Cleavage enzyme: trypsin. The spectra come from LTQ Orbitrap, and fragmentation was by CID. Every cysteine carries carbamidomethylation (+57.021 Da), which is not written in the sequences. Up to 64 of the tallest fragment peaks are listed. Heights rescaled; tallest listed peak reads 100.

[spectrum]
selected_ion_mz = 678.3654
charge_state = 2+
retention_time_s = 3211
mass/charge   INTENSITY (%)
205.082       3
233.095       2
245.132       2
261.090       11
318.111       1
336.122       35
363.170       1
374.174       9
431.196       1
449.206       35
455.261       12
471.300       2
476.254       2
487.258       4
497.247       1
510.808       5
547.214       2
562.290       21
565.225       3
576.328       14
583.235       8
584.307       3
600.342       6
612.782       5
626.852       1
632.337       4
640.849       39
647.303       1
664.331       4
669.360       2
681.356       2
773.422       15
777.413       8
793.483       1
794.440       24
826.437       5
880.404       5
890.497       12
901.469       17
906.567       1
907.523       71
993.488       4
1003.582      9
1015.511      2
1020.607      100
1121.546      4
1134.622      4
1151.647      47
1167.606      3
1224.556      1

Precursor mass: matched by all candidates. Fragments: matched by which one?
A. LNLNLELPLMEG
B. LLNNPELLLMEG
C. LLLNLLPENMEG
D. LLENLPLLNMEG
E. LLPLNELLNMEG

Selected: B, LLNNPELLLMEG.

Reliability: 99%
Fragment matches: y2 205.082; internal-ME-CO 233.095; internal-LM 245.132; internal-ME 261.090; y3-H2O 318.111; y3 336.122; internal-LME 374.174; y4-H2O 431.196; y4 449.206; b4 455.261; internal-LLLM 471.300; internal-LLME 487.258; y5 562.290; b6-NH3 664.331; precursor-H2O++ 669.360; b6 681.356; b7-NH3 777.413; b7 794.440; b8-NH3 890.497; y8 901.469; b8 907.523; b9-NH3 1003.582; y9 1015.511; b9 1020.607; b10-NH3 1134.622; b10 1151.647